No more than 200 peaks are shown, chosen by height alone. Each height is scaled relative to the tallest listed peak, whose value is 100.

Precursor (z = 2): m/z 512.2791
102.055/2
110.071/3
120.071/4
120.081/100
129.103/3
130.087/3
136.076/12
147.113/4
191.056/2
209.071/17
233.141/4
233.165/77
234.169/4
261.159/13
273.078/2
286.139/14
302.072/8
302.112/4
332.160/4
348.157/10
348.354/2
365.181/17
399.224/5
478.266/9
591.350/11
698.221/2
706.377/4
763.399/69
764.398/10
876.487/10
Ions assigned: 120.08 imm. F, 129.10 y1-H2O, 130.09 y1-NH3, 147.11 y1, 233.17 a2, 234.17 a2 isotope, 261.16 b2, 286.14 int(LGD), 332.16 int(IW[Dioxidation]), 348.16 y2-NH3, 365.18 y2, 399.22 int(LGDI), 478.27 y3, 591.35 y4, 706.38 y5, 763.40 y6, 764.40 y6 isotope, 876.49 y7
Plausible peptides:
* FLGDIIW[Dioxidation]K | high
Monoisotopic mass: 1022.5437 Da | Precursor neutral mass: 1022.544 Da | Residues whose order the peaks leave open: none

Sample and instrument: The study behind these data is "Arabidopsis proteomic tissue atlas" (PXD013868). The sample material stems from Arabidopsis thaliana. The proteins were cleaved with trypsin. The instrument was Q Exactive HF, and the fragmentation method was HCD.